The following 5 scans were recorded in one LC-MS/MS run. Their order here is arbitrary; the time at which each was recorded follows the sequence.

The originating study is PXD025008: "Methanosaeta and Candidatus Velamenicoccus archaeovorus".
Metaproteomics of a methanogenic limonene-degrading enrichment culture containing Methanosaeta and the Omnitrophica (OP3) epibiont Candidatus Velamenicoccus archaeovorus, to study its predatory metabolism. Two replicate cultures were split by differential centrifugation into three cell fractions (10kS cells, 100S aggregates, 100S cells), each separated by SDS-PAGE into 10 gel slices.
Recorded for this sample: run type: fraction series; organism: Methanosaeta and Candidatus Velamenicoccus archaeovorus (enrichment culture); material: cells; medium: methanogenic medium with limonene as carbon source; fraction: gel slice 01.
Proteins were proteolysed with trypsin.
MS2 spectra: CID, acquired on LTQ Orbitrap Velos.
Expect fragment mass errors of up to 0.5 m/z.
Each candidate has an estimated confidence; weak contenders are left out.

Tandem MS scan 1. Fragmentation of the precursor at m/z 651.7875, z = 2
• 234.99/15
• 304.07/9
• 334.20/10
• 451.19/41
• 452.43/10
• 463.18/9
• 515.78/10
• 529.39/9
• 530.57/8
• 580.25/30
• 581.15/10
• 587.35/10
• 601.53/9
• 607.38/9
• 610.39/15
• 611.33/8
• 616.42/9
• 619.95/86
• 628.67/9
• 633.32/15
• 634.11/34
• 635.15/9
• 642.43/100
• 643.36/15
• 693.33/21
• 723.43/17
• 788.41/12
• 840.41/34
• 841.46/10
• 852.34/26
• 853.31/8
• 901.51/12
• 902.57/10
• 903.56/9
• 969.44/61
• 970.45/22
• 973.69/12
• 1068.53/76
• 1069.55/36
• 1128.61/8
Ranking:
1. SM[Oxidation]VEM[Oxidation]LEFER - near certain
Peak assignments:
  642.43 precursor-H2O^2+
  1068.53 y8
  969.44 y7
  451.19 y3
  1069.55 y8 isotope
  840.41 y6
  580.25 y4
  852.34 b7
  970.45 y7 isotope
  693.33 y5
  723.43 b6
  234.99 b2
  334.20 b3
  841.46 y6 isotope
  581.15 y4 isotope
  463.18 b4
  304.07 y2
  1128.61 b9
  853.31 b7 isotope
Elution time: 37.9 minutes

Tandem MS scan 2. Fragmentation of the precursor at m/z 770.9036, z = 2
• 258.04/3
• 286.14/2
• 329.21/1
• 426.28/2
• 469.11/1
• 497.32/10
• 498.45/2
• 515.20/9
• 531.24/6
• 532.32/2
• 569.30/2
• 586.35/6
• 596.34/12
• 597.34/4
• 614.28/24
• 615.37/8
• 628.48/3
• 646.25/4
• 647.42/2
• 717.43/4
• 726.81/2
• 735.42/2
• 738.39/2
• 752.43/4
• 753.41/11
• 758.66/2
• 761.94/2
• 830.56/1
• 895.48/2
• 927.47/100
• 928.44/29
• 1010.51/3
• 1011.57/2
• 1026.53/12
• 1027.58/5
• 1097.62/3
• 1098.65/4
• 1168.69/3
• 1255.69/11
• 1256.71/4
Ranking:
1. WVSAAVPIADPETGK - near certain
Peak assignments:
  927.47 y9
  928.44 y9 isotope
  614.28 b6
  596.34 b6-H2O
  1026.53 y10
  1255.69 y13
  497.32 b5-H2O
  515.20 b5
  615.37 b6 isotope
  531.24 y5
  586.35 a6
  1027.58 y10 isotope
  1256.71 y13 isotope
  597.34 b6-H2O isotope
  717.43 y7
  646.25 y6
  1097.62 y11
  628.48 y13^2+
  1010.51 b10
  258.04 a2
  1168.69 y12
  498.45 b5-H2O isotope
  532.32 y5 isotope
  895.48 b9
  647.42 y6 isotope
  286.14 b2
Elution time: 47.1 minutes

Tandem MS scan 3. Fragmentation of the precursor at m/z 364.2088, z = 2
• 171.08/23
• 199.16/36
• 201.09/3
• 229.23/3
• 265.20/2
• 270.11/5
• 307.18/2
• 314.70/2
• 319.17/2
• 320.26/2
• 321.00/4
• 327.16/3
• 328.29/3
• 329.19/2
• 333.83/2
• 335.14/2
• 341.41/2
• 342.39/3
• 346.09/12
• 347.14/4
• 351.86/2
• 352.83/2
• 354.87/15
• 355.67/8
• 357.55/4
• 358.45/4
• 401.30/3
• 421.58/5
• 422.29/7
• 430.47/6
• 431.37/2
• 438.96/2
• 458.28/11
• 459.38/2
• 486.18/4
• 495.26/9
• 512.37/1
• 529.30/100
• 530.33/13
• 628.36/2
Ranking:
1. VVAGPER - very likely
Peak assignments:
  529.30 y5
  199.16 b2
  171.08 a2
  530.33 y5 isotope
  458.28 y4
  270.11 b3
  327.16 b4
  401.30 y3
  459.38 y4 isotope
Elution time: 10.0 minutes

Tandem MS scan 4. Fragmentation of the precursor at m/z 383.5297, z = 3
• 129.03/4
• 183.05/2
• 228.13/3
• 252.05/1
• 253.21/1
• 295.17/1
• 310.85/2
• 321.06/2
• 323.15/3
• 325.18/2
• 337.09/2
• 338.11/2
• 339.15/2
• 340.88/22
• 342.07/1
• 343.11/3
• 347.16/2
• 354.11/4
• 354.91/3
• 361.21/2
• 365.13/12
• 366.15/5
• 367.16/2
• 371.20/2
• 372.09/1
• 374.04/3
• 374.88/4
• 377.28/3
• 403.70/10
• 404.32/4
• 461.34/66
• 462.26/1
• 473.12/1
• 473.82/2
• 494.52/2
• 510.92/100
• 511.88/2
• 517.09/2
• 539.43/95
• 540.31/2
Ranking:
1. AGVDVSMKEGR - near certain
Peak assignments:
  510.92 y9^2+
  539.43 y10^2+
  461.34 y8^2+
  340.88 y9^3+
  403.70 y7^2+
  129.03 b2
  228.13 b3
  310.85 y5^2+
  361.21 y3
Elution time: 20.3 minutes

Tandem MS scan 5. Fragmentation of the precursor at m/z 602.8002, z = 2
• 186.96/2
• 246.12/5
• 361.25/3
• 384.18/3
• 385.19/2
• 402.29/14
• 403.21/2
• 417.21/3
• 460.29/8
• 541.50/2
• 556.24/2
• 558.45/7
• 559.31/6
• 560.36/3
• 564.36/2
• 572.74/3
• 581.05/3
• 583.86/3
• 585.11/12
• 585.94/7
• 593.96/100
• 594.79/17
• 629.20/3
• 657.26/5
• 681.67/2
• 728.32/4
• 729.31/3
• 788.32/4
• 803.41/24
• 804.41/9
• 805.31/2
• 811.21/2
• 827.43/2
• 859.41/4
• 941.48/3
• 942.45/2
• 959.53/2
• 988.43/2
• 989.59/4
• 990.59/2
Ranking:
1. QSGEPFVVDAR - near certain
Peak assignments:
  593.96 precursor-H2O^2+
  803.41 y7
  402.29 b4
  804.41 y7 isotope
  460.29 y4
  246.12 y2
  728.32 b7-NH3
  989.59 y9
  361.25 y3
  941.48 b9-H2O
  629.20 b6-NH3
  384.18 b4-H2O
  729.31 b7-NH3 isotope
  990.59 y9 isotope
  827.43 b8-NH3
  403.21 b4 isotope
  959.53 b9
Elution time: 34.7 minutes